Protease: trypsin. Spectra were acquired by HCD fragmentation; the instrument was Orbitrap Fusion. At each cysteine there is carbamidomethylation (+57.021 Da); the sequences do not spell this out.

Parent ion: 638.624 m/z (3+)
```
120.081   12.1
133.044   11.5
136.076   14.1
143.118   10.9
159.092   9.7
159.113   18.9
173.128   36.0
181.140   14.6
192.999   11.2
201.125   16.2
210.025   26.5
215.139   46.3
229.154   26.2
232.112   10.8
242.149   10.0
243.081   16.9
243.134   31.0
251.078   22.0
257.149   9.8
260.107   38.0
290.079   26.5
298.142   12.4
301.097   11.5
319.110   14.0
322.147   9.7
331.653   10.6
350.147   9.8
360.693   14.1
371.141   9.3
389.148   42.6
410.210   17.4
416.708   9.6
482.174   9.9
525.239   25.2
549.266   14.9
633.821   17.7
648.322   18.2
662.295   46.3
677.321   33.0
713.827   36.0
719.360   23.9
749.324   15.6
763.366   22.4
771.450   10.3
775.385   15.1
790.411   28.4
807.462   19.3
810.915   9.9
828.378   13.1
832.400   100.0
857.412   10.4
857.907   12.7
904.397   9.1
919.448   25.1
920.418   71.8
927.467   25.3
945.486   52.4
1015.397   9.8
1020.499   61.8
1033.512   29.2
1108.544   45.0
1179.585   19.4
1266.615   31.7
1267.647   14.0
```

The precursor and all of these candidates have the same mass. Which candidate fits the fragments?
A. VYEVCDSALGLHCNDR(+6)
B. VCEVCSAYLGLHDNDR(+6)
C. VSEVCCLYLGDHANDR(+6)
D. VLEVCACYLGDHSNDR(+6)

The answer is VCEVCSAYLGLHDNDR(+6), option B.

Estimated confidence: 0.99
Fragment annotation: 832.400 (y7+) | 945.486 (y8+) | 662.295 (y5+) | 1108.544 (y9+) | 389.148 (b3+) | 260.107 (b2+) | 713.827 (y12++) | 1266.615 (y11+) | 290.079 (int CE) | 927.467 (y8-H2O+) | 525.239 (y4+) | 763.366 (y13++) | 1179.585 (y10+) | 633.821 (y11++) | 410.210 (y3+) | 775.385 (y6+) | 181.140 (y1+) | 136.076 (imm(Y)) | 319.110 (int CSA) | 133.044 (imm(C(cam))) | 301.097 (int CSA-H2O) | 232.112 (a2+) | 331.653 (y5++) | 482.174 (int CSAY) | 416.708 (y7++) | 371.141 (b3-H2O+)